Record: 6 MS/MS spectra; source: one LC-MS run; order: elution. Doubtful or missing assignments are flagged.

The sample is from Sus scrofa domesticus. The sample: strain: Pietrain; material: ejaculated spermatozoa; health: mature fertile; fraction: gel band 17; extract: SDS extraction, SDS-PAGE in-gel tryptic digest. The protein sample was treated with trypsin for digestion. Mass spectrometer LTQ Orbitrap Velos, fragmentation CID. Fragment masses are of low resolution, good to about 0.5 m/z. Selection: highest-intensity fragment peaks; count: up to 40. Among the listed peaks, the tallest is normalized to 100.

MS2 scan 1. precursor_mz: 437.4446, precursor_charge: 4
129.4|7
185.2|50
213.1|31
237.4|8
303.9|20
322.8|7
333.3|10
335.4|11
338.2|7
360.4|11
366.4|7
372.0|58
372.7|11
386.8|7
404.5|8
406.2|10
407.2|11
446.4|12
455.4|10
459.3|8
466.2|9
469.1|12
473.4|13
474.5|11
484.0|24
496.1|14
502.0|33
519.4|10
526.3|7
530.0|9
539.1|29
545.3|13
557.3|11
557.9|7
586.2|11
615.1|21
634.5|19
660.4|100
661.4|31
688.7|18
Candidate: NEKFDFGHWGH[Carbamidomethyl]C[Carbamidomethyl]R - highly likely, 85%; another sequence or form - less likely, 15%
Intensity explained: 32%
Precursor neutral mass: 1745.749 Da
Order taken from the database: E2-K3, C12-R13
Fragment ions:
129.4|7 [unassigned]
185.2|50 [unassigned]
213.1|31 [unassigned]
237.4|8 [unassigned]
303.9|20 [unassigned]
322.8|7 [unassigned]
333.3|10 [unassigned]
335.4|11 [y_2]
338.2|7 [unassigned]
360.4|11 [unassigned]
366.4|7 [unassigned]
372.0|58 [y_8^3]
372.7|11 [unassigned]
386.8|7 [y_5^2]
404.5|8 [unassigned]
406.2|10 [unassigned]
407.2|11 [b_10^3]
446.4|12 [unassigned]
455.4|10 [y_6^2]
459.3|8 [unassigned]
466.2|9 [unassigned]
469.1|12 [unassigned]
473.4|13 [unassigned]
474.5|11 [unassigned]
484.0|24 [y_7^2]
496.1|14 [unassigned]
502.0|33 [unassigned]
519.4|10 [b_4]
526.3|7 [unassigned]
530.0|9 [unassigned]
539.1|29 [unassigned]
545.3|13 [y_12^3]
557.3|11 [y_8^2]
557.9|7 [unassigned]
586.2|11 [y_4]
615.1|21 [y_9^2]
634.5|19 [b_5]
660.4|100 [unassigned]
661.4|31 [unassigned]
688.7|18 [y_10^2]

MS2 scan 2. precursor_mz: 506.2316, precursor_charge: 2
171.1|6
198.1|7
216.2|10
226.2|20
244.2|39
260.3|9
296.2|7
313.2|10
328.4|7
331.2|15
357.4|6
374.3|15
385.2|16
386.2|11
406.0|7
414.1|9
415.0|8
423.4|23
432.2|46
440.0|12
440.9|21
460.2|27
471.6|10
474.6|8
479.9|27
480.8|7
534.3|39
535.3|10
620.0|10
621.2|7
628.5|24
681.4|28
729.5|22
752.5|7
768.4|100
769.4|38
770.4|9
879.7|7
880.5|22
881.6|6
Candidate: N[Deamidated]QSFC[Carbamidomethyl]NKI - more likely than not, 75%; NQ[Deamidated]SFC[Carbamidomethyl]NKI - less likely, 25%
Species: Sus scrofa
Precursor neutral mass: 1010.449 Da
Fragment ions (best match):
171.1|6 [unassigned]
198.1|7 [unassigned]
216.2|10 [a_2]
226.2|20 [b_2-18]
244.2|39 [b_2]
260.3|9 [y_2]
296.2|7 [unassigned]
313.2|10 [b_3-18]
328.4|7 [unassigned]
331.2|15 [b_3]
357.4|6 [y_3-17]
374.3|15 [y_3]
385.2|16 [unassigned]
386.2|11 [unassigned]
406.0|7 [unassigned]
414.1|9 [unassigned]
415.0|8 [unassigned]
423.4|23 [unassigned]
432.2|46 [unassigned]
440.0|12 [unassigned]
440.9|21 [b_7^2]
460.2|27 [b_4-18]
471.6|10 [unassigned]
474.6|8 [unassigned]
479.9|27 [unassigned]
480.8|7 [unassigned]
534.3|39 [y_4]
535.3|10 [y_4 M+1]
620.0|10 [unassigned]
621.2|7 [unassigned]
628.5|24 [unassigned]
681.4|28 [y_5]
729.5|22 [unassigned]
752.5|7 [b_6]
768.4|100 [y_6]
769.4|38 [y_6 M+1]
770.4|9 [unassigned]
879.7|7 [unassigned]
880.5|22 [b_7]
881.6|6 [b_7 M+1]

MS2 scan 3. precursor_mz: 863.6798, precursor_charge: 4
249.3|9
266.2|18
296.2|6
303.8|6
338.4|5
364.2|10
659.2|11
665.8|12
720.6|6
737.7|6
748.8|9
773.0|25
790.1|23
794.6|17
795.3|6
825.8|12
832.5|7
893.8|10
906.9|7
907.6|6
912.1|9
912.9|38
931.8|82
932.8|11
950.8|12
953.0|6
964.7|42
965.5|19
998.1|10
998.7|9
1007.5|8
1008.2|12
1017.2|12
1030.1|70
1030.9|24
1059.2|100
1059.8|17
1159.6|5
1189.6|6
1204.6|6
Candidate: YLSPVVGGSQAQHLDNPELDAEASSPDLQTRR as its M+1 isotope - more likely than not, 70%; another sequence or form - less likely, 30%
Precursor neutral mass: 3450.690 Da (M+1 peak)
Fragment ions:
249.3|9 [unassigned]
266.2|18 [unassigned]
296.2|6 [unassigned]
303.8|6 [unassigned]
338.4|5 [unassigned]
364.2|10 [b_3]
659.2|11 [b_6]
665.8|12 [y_12^2 or y_18-18^3]
720.6|6 [unassigned]
737.7|6 [unassigned]
748.8|9 [unassigned]
773.0|25 [unassigned]
790.1|23 [unassigned]
794.6|17 [unassigned]
795.3|6 [unassigned]
825.8|12 [unassigned]
832.5|7 [unassigned]
893.8|10 [unassigned]
906.9|7 [unassigned]
907.6|6 [unassigned]
912.1|9 [unassigned]
912.9|38 [y_25^3]
931.8|82 [y_26^3]
932.8|11 [unassigned]
950.8|12 [unassigned]
953.0|6 [unassigned]
964.7|42 [y_27^3]
965.5|19 [unassigned]
998.1|10 [unassigned]
998.7|9 [unassigned]
1007.5|8 [y_18^2]
1008.2|12 [unassigned]
1017.2|12 [unassigned]
1030.1|70 [y_29^3]
1030.9|24 [unassigned]
1059.2|100 [y_9 or b_11]
1059.8|17 [unassigned]
1159.6|5 [unassigned]
1189.6|6 [unassigned]
1204.6|6 [unassigned]

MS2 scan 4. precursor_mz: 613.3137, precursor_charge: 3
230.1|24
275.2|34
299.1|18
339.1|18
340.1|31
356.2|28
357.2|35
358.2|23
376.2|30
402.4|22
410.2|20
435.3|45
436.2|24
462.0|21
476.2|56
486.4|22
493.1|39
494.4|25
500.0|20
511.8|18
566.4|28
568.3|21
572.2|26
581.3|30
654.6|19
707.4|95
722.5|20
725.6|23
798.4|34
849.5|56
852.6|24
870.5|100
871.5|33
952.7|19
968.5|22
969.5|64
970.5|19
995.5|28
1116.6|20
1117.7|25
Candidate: DKNNHLFVYTLW[Dioxidation]QK - highly likely, 90%
Intensity explained: 48%
Species: Sus scrofa
Precursor neutral mass: 1836.919 Da
Order taken from the database: D1-K2, N4-L6, T10-L11, Q13-K14
Fragment ions:
230.1|24 [unassigned]
275.2|34 [y_2]
299.1|18 [unassigned]
339.1|18 [unassigned]
340.1|31 [unassigned]
356.2|28 [unassigned]
357.2|35 [unassigned]
358.2|23 [unassigned]
376.2|30 [unassigned]
402.4|22 [unassigned]
410.2|20 [unassigned]
435.3|45 [b_7^2]
436.2|24 [unassigned]
462.0|21 [unassigned]
476.2|56 [unassigned]
486.4|22 [unassigned]
493.1|39 [y_3]
494.4|25 [y_11^3]
500.0|20 [unassigned]
511.8|18 [unassigned]
566.4|28 [b_9^2]
568.3|21 [unassigned]
572.2|26 [unassigned]
581.3|30 [a_5]
654.6|19 [unassigned]
707.4|95 [y_5]
722.5|20 [b_6]
725.6|23 [unassigned]
798.4|34 [y_12^2]
849.5|56 [unassigned]
852.6|24 [unassigned]
870.5|100 [y_6]
871.5|33 [y_6 M+1]
952.7|19 [unassigned]
968.5|22 [b_8]
969.5|64 [y_7]
970.5|19 [y_7 M+1]
995.5|28 [unassigned]
1116.6|20 [y_8]
1117.7|25 [unassigned]

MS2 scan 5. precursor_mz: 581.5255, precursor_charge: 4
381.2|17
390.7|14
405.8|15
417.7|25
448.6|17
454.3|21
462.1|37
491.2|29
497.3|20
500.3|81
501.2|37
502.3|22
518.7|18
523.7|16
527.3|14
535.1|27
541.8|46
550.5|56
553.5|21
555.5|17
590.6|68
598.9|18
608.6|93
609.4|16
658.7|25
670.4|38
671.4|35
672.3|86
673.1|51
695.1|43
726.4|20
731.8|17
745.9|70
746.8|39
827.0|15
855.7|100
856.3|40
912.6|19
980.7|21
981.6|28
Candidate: DSHHPASSFN[Deamidated]VYFYGIPQGAK - more likely than not, 70%; another sequence or form - less likely, 30%
Precursor neutral mass: 2322.073 Da
Fragment ions:
381.2|17 [unassigned]
390.7|14 [unassigned]
405.8|15 [unassigned]
417.7|25 [unassigned]
448.6|17 [unassigned]
454.3|21 [unassigned]
462.1|37 [unassigned]
491.2|29 [unassigned]
497.3|20 [unassigned]
500.3|81 [y_5]
501.2|37 [unassigned]
502.3|22 [unassigned]
518.7|18 [unassigned]
523.7|16 [unassigned]
527.3|14 [unassigned]
535.1|27 [unassigned]
541.8|46 [unassigned]
550.5|56 [unassigned]
553.5|21 [unassigned]
555.5|17 [unassigned]
590.6|68 [b_11^2]
598.9|18 [unassigned]
608.6|93 [unassigned]
609.4|16 [unassigned]
658.7|25 [unassigned]
670.4|38 [y_7]
671.4|35 [unassigned]
672.3|86 [b_12^2]
673.1|51 [unassigned]
695.1|43 [unassigned]
726.4|20 [unassigned]
731.8|17 [unassigned]
745.9|70 [b_13^2]
746.8|39 [unassigned]
827.0|15 [unassigned]
855.7|100 [b_15^2]
856.3|40 [unassigned]
912.6|19 [b_16^2]
980.7|21 [y_9]
981.6|28 [unassigned]

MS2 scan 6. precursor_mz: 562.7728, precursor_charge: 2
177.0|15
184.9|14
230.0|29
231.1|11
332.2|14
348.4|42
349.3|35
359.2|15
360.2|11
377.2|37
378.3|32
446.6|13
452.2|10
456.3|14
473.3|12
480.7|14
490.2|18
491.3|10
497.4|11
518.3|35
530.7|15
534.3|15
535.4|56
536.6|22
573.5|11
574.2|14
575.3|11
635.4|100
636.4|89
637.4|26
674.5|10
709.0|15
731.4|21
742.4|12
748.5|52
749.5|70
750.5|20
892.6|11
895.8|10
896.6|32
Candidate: NN[Deamidated]FLTWNSK - more likely than not, 75%; N[Deamidated]NFLTWNSK - less likely, 20%
Precursor neutral mass: 1123.531 Da
Fragment ions (best match):
177.0|15 [unassigned]
184.9|14 [unassigned]
230.0|29 [b_2]
231.1|11 [unassigned]
332.2|14 [unassigned]
348.4|42 [y_3]
349.3|35 [unassigned]
359.2|15 [b_3-18]
360.2|11 [unassigned]
377.2|37 [b_3]
378.3|32 [unassigned]
446.6|13 [unassigned]
452.2|10 [unassigned]
456.3|14 [unassigned]
473.3|12 [b_4-17]
480.7|14 [unassigned]
490.2|18 [b_4]
491.3|10 [unassigned]
497.4|11 [unassigned]
518.3|35 [unassigned]
530.7|15 [unassigned]
534.3|15 [y_4]
535.4|56 [unassigned]
536.6|22 [unassigned]
573.5|11 [unassigned]
574.2|14 [b_5-17]
575.3|11 [unassigned]
635.4|100 [y_5]
636.4|89 [unassigned]
637.4|26 [unassigned]
674.5|10 [unassigned]
709.0|15 [unassigned]
731.4|21 [y_6-17]
742.4|12 [unassigned]
748.5|52 [y_6]
749.5|70 [unassigned]
750.5|20 [unassigned]
892.6|11 [unassigned]
895.8|10 [unassigned]
896.6|32 [unassigned]